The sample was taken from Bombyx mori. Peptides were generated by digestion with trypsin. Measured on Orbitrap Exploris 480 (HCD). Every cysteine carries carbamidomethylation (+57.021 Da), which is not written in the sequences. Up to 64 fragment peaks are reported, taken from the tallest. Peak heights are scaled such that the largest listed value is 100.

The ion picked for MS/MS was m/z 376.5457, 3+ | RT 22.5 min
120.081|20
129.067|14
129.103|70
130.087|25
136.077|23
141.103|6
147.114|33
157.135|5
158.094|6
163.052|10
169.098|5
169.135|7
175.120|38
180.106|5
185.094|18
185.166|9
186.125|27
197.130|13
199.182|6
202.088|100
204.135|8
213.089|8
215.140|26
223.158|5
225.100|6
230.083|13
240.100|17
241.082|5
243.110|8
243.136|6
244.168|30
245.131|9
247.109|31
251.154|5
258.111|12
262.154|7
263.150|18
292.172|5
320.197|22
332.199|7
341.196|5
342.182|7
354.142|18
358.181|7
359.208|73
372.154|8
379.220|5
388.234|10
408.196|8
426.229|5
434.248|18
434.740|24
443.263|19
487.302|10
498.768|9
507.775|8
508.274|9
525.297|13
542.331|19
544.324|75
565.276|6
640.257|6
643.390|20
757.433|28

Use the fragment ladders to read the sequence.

At charge 3+, a precursor m/z of 376.5457 gives a neutral mass of 1126.615 Da.

We read the y series from the C-terminus, starting from water plus a proton (19.018):
y1 175.120: +156.102 = R
y2 262.154: +87.034 = S
y3 359.208: +97.054 = P
y4 487.302: +128.094 = K
y5 544.324: +57.022 = G
y6 643.390: +99.066 = V
y7 757.433: +114.043 = N
Delta (MH+ - last y): 370.19 = a stretch that the mass alone does not identify

Together the steps give <370.19>NVGKPSR, with each open stretch written as its mass.

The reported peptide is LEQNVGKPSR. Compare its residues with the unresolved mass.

370.19: LEQ, 370.185 by calculation
The whole peptide comes to 1126.609 Da, against 1126.615 measured.

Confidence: near certain, 99%
Fragment annotation: y1-NH3 = 158.094, y1 = 175.120, y3++ = 180.106, a2 = 215.140, b2 = 243.136, y2-NH3 = 245.131, y2 = 262.154, y3-H2O = 341.196, y3-NH3 = 342.182, internal EQN-H2O = 354.142, y3 = 359.208, internal EQN = 372.154, y7++ = 379.220, y8-H2O++ = 434.248, y8-NH3++ = 434.740, y4 = 487.302, y9-H2O++ = 498.768, y9++ = 507.775, y9++ isotope = 508.274, y5 = 544.324, y6 = 643.390, y7 = 757.433